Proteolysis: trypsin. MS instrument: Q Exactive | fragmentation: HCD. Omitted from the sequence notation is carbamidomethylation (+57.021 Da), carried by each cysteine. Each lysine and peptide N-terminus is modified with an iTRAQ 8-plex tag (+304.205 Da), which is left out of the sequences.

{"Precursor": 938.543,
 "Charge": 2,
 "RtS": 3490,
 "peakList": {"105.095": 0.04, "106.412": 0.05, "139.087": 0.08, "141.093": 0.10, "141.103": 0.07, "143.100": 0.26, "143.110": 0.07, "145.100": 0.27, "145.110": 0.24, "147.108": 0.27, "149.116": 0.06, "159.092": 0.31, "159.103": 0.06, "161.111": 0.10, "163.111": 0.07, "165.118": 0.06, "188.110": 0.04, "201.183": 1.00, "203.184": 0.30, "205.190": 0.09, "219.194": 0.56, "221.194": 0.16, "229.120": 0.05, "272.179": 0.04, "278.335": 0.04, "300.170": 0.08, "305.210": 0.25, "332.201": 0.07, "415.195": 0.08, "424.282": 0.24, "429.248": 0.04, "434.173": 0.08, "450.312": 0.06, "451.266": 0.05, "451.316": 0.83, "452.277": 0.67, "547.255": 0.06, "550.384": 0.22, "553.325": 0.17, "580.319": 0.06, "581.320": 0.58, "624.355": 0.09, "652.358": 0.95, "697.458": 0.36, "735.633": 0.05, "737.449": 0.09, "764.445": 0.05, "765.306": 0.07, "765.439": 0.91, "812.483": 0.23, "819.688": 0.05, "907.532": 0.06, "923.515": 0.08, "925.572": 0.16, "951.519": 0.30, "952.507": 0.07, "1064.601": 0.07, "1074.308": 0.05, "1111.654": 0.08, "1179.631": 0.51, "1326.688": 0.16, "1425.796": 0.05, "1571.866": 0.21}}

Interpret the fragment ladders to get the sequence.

Since the precursor at m/z 938.543 has charge 2+, its neutral mass is 1875.071 Da.

y series read C-terminus first; origin at water plus a proton (19.018):
y1 451.316: +432.298 = K(+304.21)
y2 550.384: +99.068 = V
y3 697.458: +147.074 = F
y4 812.483: +115.025 = D
y5 925.572: +113.089 = L/I
y6 1111.654: +186.082 = W
Going from the last y ion to the whole peptide (MH+): 764.42 = a gap, not read here

For the b series, read from the N-terminus and start from a proton (1.007):
b1 452.277: +451.270 = F with the terminal +304.21
b2 581.320: +129.043 = E
b3 652.358: +71.038 = A
b4 765.439: +113.081 = L/I
b5 951.519: +186.080 = W
b6 1064.601: +113.082 = L/I
b7 1179.631: +115.030 = D
b8 1326.688: +147.057 = F
Going from the last b ion to the whole peptide (MH+ minus water): 531.38 = perhaps K(+304.21) + V (order unknown)

FEALWLDFVK matches; calculated mass 1875.076 Da. The steps do not tell L from I, so the letters chosen there are not shown by the ladders.

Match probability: 0.99
Ion assignments:
652.358 b(3)
765.439 b(4)
451.316 y(1)
452.277 b(1)
581.320 b(2)
1179.631 b(7)
697.458 y(3)
159.092 immonium W
951.519 b(5)
305.210 tag ion
424.282 a(1)
812.483 y(4)
550.384 y(2)
553.325 a(2)
925.572 y(5)
1326.688 b(8)
624.355 a(3)
737.449 a(4)
415.195 int(WLD)
300.170 int(LW)
1111.654 y(6)
1064.601 b(6)